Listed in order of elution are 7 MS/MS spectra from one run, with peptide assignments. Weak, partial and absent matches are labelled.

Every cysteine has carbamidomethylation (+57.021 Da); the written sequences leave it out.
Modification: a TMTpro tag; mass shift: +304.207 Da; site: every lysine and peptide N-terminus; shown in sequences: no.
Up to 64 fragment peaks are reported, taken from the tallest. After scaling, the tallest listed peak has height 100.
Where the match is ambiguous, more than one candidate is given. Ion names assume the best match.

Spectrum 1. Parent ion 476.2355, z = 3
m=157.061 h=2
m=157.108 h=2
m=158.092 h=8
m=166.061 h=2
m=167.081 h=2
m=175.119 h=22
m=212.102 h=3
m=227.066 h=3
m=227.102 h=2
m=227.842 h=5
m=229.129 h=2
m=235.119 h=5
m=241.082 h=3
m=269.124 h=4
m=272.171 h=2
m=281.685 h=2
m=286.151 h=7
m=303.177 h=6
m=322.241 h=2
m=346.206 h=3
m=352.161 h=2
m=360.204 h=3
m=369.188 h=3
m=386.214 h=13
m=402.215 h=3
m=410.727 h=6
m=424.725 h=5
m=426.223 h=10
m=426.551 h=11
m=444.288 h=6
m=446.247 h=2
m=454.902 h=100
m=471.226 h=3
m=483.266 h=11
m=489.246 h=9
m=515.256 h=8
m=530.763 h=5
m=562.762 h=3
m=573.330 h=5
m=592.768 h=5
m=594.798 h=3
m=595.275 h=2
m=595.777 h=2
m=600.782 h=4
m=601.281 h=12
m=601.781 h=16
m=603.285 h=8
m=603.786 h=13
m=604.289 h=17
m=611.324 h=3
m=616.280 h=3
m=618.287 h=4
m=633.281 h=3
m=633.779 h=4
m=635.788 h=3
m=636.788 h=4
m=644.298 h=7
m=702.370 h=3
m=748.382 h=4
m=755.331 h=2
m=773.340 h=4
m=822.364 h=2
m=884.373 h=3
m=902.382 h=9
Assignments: {"precursor-64^3+": 454.902, "y1": 175.119, "y3-64": 386.214, "b5^2+": 489.246, "y7-64": 902.382, "y1-17": 158.092, "y4-64": 515.256, "y2-17": 286.151, "y5-64": 644.298, "y2": 303.177, "b2-17": 573.330, "b4^2+": 424.725, "y6-64": 773.340, "b3^2+": 360.204, "b3-17": 702.370, "b6^2+": 562.762, "y1-18": 157.108}
Best match: REEEEM[+15.9949]QR
Confidence in the match: 0.85
Share of listed intensity explained: 49%
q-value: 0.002

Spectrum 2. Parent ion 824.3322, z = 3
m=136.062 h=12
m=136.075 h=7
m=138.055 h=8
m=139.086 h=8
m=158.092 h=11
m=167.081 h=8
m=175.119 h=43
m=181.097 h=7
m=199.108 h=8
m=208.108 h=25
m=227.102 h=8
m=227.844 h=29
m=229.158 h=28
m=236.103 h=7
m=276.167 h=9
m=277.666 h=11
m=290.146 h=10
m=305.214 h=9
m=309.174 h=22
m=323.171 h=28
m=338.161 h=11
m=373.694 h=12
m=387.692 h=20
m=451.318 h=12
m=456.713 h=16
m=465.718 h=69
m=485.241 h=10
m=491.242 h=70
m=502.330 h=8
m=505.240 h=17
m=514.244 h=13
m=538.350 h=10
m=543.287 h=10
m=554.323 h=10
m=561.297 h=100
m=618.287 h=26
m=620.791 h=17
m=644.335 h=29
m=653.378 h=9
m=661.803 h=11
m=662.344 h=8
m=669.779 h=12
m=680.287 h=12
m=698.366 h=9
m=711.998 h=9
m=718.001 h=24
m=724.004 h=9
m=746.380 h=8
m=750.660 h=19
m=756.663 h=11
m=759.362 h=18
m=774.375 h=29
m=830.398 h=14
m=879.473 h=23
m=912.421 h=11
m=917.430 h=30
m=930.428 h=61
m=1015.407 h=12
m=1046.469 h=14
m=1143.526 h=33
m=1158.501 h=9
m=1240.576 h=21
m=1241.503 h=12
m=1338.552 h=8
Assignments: no ion series assigned
Best match: no peptide assigned

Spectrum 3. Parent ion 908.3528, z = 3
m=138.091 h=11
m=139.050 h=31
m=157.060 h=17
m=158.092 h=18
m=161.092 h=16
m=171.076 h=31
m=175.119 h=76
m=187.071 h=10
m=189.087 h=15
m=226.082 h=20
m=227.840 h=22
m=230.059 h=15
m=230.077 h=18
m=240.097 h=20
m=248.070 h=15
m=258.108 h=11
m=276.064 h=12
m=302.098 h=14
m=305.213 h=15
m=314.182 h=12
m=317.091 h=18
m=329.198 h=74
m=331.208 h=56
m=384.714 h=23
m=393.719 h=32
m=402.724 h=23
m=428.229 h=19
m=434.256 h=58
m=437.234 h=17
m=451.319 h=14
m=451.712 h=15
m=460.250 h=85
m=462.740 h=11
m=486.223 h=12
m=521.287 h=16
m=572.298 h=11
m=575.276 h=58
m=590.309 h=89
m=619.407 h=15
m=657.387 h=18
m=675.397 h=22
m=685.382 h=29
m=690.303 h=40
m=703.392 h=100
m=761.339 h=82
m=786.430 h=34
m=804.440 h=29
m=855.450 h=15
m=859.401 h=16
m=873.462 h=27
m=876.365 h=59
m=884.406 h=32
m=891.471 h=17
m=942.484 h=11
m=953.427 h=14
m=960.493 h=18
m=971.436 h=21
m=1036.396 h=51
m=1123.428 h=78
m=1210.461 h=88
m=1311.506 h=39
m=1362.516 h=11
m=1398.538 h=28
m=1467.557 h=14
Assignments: no ion series assigned
Best match: unknown

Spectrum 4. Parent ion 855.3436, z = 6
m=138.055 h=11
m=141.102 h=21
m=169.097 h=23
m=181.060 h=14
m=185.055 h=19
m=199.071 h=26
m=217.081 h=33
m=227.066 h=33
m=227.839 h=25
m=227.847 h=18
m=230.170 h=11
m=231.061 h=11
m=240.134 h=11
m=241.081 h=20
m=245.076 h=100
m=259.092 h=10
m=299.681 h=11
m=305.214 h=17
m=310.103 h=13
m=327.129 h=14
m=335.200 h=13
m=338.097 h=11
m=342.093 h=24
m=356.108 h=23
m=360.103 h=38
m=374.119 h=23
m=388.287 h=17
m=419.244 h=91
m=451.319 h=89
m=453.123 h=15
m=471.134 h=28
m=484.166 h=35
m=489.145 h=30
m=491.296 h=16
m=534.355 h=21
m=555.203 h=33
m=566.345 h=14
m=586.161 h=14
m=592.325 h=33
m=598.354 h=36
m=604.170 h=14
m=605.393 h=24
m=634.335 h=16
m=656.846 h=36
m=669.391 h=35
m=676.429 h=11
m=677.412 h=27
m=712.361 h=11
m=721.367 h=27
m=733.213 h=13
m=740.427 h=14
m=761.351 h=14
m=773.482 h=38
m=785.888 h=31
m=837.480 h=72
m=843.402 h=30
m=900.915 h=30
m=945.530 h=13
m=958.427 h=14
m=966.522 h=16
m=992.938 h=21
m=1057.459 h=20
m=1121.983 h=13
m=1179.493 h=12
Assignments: no ion series assigned
Best match: unassigned

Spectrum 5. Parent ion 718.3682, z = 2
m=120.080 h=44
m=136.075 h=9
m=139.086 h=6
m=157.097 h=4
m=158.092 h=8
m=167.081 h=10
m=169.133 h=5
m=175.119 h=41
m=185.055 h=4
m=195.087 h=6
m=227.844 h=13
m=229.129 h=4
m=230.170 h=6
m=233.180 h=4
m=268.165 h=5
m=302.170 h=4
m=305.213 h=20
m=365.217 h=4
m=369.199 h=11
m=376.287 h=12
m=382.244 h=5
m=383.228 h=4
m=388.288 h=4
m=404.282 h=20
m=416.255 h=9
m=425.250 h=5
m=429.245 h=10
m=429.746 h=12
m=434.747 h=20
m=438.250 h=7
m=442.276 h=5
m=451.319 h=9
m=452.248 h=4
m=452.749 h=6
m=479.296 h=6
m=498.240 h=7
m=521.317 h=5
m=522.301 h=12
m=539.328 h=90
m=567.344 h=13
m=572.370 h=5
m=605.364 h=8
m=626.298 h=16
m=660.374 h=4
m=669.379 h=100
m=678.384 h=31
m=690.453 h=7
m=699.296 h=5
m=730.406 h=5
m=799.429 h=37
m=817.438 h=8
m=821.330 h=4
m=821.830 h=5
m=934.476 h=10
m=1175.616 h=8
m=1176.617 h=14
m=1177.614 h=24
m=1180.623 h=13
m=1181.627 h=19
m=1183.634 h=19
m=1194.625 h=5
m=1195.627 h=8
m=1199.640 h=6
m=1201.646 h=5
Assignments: {"precursor-98^2+": 669.379, "y5": 539.328, "y1": 175.119, "b4-98": 799.429, "intact tag": 305.213, "b1": 404.282, "b2": 567.344, "a1": 376.287, "y5-17": 522.301, "y8-98": 934.476, "immonium Y": 136.075, "y1-17": 158.092, "int. PVA": 268.165, "b3": 730.406, "y4": 442.276, "y4-17": 425.250, "int. PPVA": 365.217, "y2-17": 229.129}
Best match: VYYS[+79.9663]PPVAR
Confidence in the match: 0.90
Share of listed intensity explained: 48%
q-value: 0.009

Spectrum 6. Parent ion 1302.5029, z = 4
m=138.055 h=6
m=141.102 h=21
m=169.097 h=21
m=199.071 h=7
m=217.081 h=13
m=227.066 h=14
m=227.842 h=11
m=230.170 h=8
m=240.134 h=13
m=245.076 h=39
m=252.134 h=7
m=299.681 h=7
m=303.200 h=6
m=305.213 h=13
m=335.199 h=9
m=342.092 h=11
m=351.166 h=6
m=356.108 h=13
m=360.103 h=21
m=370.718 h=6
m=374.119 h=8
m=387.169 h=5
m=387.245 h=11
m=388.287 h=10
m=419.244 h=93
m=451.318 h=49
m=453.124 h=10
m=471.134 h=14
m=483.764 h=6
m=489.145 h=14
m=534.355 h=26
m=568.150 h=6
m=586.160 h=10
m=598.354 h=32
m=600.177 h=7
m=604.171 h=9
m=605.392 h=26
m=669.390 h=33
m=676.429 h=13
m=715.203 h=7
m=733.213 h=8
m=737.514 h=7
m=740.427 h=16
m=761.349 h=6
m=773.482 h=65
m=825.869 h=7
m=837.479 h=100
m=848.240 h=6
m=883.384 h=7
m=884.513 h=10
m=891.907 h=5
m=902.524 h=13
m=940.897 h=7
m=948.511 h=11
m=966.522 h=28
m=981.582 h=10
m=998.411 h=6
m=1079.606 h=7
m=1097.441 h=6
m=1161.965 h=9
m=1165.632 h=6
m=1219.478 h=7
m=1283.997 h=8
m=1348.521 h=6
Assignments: no ion series assigned
Best match: unidentified

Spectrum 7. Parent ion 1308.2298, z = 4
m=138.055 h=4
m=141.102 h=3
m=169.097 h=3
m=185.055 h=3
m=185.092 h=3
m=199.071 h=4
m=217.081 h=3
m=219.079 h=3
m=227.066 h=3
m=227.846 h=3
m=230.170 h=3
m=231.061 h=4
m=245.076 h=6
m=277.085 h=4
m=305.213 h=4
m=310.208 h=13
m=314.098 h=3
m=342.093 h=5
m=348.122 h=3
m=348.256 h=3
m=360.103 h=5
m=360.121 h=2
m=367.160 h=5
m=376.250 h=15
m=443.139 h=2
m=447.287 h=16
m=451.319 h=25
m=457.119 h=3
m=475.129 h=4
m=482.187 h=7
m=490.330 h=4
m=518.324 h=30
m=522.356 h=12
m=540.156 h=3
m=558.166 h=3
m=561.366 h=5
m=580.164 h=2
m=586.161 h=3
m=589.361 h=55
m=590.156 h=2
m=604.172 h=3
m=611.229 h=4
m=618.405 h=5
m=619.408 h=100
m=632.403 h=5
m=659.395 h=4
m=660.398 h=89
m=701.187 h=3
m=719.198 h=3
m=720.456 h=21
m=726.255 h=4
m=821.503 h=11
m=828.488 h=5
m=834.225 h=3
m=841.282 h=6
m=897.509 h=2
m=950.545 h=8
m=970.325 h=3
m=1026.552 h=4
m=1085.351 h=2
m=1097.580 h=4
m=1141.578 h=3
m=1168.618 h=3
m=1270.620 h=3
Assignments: no ion series assigned
Best match: no confident match

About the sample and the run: Species: Homo sapiens. Conditions of this sample: method: TMTpro 18-plex, Orbitrap HCD MS2. Proteins were digested with trypsin. Spectra were acquired by HCD fragmentation.